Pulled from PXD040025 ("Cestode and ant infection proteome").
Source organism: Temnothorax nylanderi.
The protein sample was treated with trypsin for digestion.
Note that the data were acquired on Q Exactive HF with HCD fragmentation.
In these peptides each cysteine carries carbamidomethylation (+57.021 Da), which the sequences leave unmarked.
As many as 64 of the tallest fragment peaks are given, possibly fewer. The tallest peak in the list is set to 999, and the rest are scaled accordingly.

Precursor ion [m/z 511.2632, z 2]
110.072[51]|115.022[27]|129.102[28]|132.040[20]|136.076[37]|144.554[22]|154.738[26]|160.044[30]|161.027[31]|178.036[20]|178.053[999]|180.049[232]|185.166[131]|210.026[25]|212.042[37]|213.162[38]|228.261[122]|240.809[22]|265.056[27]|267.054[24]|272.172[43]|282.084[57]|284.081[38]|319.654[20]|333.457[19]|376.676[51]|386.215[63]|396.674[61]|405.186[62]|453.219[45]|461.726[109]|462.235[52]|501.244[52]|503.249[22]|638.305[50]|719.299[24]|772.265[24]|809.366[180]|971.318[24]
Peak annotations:
110.072,immonium H
185.166,a2
213.162,b2
272.172,y2
319.654,y5^2
376.676,y6^2
386.215,y3
396.674,y7-17^2
405.186,y7^2
453.219,y8-17^2
461.726,y8^2
501.244,y4
638.305,y5
809.366,y7
Leading candidate: VLGNHDNPR - 99%
Formula: C42H68N16O14; Theoretical neutral mass: 1020.5101 Da; Mass error: +1.7 ppm; Backbone bonds with an ion: 7 of 8; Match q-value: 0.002; Specificity: one end was not made by the enzyme